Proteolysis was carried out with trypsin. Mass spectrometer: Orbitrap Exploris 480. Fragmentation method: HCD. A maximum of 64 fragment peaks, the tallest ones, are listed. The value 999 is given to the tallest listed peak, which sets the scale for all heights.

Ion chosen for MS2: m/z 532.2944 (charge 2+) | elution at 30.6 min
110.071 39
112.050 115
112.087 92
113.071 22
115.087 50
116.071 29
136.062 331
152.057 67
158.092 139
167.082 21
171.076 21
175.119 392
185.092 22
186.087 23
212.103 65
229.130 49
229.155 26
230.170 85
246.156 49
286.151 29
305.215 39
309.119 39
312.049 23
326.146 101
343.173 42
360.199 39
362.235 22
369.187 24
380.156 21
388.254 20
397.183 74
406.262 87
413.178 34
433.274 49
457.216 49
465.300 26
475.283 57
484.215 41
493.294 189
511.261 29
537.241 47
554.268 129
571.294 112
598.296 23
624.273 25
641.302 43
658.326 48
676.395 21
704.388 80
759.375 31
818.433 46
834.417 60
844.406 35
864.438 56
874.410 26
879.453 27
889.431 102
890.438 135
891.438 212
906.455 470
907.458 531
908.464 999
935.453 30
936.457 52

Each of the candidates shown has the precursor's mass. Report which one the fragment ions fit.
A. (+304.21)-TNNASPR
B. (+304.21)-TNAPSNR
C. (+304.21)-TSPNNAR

C fits best.

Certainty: 98%
Annotation:
y1	175.119
b2	493.294
y1-NH3	158.092
y5-NH3	554.268
y5	571.294
internal PNN	326.146
R-NH3 immonium	112.087
b1	406.262
b4	704.388
internal PNNA	397.183
b2-H2O	475.283
y2	246.156
y4-NH3	457.216
y2-NH3	229.130
y6	658.326
b5	818.433
y6-NH3	641.302
y3-NH3	343.173
y3	360.199
intact tag	305.215
internal SPNN	413.178
y5++	286.151
a2	465.300
a4	676.395